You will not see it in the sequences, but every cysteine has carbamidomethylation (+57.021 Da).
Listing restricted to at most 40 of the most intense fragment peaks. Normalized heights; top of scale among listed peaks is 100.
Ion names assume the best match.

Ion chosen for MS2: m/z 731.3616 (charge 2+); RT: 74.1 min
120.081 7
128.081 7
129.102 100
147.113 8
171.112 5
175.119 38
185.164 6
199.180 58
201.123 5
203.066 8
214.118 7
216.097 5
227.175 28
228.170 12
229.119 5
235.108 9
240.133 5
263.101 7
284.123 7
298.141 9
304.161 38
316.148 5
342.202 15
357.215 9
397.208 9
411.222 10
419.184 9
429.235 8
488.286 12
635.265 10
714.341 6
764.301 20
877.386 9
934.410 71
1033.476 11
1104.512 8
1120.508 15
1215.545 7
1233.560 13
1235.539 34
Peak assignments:
ion	m/z
y1	175.12
y2	304.16
y3	419.18
y5	635.27
y6	764.30
y7	877.39
y8	934.41
y9	1033.48
y10	1120.51
y11	1235.54
b2	227.18
b3	342.20
b4	429.24
b4-18	411.22
a2	199.18
GI internal	171.11
LD-28 internal	201.12
DS internal	203.07
LD internal	229.12
LDS-18 internal	298.14
LDS internal	316.15
SVGI internal	357.22
Best hit: ILDSVGIETDDER [0.90]
Precursor error: +6.3 ppm
Share of listed intensity explained: 64%
Cleavages seen: 10 of 12
Taxon: Taeniopygia guttata
Measured neutral mass: 1460.709 Da
Order not fixed by the main ion series: T9-D10

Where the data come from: The sample derives from Taeniopygia guttata. Conditions of this sample: run type: fraction series; extract: RIPA buffer protein extract, SDS-PAGE in-gel tryptic digest. Peptides were generated by digestion with trypsin. Measured on Q Exactive (HCD).